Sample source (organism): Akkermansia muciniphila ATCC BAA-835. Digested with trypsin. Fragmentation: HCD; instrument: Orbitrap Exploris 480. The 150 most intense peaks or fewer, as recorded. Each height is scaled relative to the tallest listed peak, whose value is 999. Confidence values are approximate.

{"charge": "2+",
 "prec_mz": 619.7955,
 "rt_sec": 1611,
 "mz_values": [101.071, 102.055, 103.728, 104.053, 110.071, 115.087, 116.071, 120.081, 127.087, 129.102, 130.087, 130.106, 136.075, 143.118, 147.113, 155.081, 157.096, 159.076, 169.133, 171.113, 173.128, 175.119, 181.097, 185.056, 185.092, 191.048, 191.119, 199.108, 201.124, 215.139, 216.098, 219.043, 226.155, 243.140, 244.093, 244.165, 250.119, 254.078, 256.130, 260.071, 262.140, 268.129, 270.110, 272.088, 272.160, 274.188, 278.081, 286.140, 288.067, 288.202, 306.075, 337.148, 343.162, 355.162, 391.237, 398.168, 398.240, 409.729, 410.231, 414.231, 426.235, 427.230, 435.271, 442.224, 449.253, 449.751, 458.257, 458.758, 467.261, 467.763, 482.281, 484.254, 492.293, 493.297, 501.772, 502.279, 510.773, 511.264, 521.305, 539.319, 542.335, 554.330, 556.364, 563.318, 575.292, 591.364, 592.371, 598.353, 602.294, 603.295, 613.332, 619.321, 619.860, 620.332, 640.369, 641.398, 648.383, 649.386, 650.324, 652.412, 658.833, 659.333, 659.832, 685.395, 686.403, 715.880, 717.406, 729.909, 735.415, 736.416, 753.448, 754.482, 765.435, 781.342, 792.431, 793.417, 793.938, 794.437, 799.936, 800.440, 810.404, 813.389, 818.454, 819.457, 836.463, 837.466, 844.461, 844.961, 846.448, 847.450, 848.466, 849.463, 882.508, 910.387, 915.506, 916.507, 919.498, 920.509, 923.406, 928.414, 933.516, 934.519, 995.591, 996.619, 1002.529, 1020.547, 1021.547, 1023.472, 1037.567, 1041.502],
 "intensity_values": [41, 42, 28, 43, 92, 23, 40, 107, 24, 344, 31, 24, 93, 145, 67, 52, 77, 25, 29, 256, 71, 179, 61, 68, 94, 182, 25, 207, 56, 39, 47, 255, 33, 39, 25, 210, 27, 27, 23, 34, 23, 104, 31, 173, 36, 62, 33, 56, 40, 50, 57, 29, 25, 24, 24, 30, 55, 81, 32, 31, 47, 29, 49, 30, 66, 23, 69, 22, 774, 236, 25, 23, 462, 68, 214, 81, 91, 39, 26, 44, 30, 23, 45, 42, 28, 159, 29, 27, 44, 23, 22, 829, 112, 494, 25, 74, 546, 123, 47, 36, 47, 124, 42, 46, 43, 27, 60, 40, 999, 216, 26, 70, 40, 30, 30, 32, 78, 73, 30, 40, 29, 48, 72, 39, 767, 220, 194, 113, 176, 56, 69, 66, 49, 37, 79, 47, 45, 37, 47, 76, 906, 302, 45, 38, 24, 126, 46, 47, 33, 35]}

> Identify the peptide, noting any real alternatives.
DCSPTSGVGFIR
Confidence in the match: 99%

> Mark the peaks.
120.081 imm F, 129.102 GV-CO internal, 130.106 GV-CO internal 13C, 157.096 GV internal, 175.119 y1, 185.092 SP internal, 191.048 a2, 219.043 b2, 268.129 SPT-H2O internal, 278.081 a3, 286.140 SPT internal, 288.067 b3-H2O, 288.202 y2, 306.075 b3, 343.162 PTSG internal, 409.729 y8-H2O++, 410.231 y8-H2O++ 13C, 435.271 y3, 458.257 y9-H2O++, 458.758 y9-H2O++ 13C, 467.261 y9++, 467.763 y9++ 13C, 492.293 y4, 493.297 y4 13C, 501.772 y10-H2O++, 502.279 y10-H2O++ 13C, 510.773 y10++, 591.364 y5, 592.371 y5 13C, 648.383 y6, 649.386 y6 13C, 717.406 y7-H2O, 735.415 y7, 736.416 y7 13C, 818.454 y8-H2O, 819.457 y8-H2O 13C, 836.463 y8, 837.466 y8 13C, 915.506 y9-H2O, 916.507 y9-H2O 13C, 933.516 y9, 934.519 y9 13C, 1002.529 y10-H2O, 1020.547 y10, 1021.547 y10 13C
Looks chimeric with: TPIDYGFAEAR, 2+, precursor 620.30. Ions: 199.108 b2, 650.324 y6, 813.389 y7, 928.414 y8, 1041.502 y9